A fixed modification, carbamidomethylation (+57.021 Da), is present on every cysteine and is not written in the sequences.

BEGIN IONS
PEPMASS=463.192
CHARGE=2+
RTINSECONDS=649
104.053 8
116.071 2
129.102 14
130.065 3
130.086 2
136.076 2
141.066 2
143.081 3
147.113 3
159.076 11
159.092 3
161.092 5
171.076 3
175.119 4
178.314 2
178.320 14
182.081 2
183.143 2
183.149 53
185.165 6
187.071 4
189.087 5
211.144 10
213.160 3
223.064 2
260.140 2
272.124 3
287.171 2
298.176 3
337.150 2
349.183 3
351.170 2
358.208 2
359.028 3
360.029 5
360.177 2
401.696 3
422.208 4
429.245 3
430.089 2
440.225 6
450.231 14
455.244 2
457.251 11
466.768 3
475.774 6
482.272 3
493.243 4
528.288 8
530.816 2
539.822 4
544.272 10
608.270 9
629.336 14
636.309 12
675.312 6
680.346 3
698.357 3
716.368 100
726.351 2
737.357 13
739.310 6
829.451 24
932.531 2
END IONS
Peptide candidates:
1) DAMDAAGM[Oxidation]K [90%]
Cleavages seen: 6 of 8
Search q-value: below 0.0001
Neutral mass: 924.369 Da
Matched peaks: 104.053 is immonium M; 129.102 is y1-18; 130.086 is y1-17; 147.113 is y1; 159.076 is a2; 187.071 is b2; 287.171 is y3-64; 351.170 is y3; 358.208 is y4-64; 422.208 is y4; 429.245 is y5-64; 493.243 is y5; 544.272 is y6-64; 608.270 is y6; 675.312 is y7-64; 739.310 is y7

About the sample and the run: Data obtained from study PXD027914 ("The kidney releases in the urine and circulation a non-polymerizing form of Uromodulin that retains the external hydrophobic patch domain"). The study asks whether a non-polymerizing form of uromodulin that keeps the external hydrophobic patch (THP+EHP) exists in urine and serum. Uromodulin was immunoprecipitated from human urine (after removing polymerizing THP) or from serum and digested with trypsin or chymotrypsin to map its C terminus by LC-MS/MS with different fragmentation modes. The proteins were cleaved with trypsin. The experiment used HCD for fragmentation.